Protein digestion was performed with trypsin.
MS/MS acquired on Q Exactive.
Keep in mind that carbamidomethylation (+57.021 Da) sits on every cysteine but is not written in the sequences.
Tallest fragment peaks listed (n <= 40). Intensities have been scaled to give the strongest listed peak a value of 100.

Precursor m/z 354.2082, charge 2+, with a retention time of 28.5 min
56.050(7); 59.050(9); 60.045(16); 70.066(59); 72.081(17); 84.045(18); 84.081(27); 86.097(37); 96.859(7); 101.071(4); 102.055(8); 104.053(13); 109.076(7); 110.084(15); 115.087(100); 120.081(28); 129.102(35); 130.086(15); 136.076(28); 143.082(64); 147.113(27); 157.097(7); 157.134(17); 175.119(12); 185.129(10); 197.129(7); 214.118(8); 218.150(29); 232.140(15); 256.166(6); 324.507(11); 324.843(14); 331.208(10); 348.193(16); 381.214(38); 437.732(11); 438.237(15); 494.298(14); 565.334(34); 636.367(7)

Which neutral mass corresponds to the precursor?
Computed: 706.402 Da. Method: (m/z − 1.00728) × 2.

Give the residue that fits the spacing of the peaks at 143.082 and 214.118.
A difference of 71.036 is observed; it matches alanine (A), residue mass 71.037.

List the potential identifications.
{"AAAIYAK": 0.99}

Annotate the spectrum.
- 147.113: y1
- 218.150: y2
- 381.214: y3
- 494.298: y4
- 565.334: y5
- 636.367: y6
- 143.082: b2
- 214.118: b3
- 129.102: y1-H2O
- 130.086: y1-NH3
- 115.087: a2
- 157.134: int. AI-CO
- 185.129: int. AI
- 256.166: int. AAI
- 348.193: int. AIY
- 84.081: imm. K-NH3
- 86.097: imm. L/I
- 136.076: imm. Y

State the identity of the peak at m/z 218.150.
That's y2 at m/z 218.150, in other words the last 2 residues (AK), charge 1+.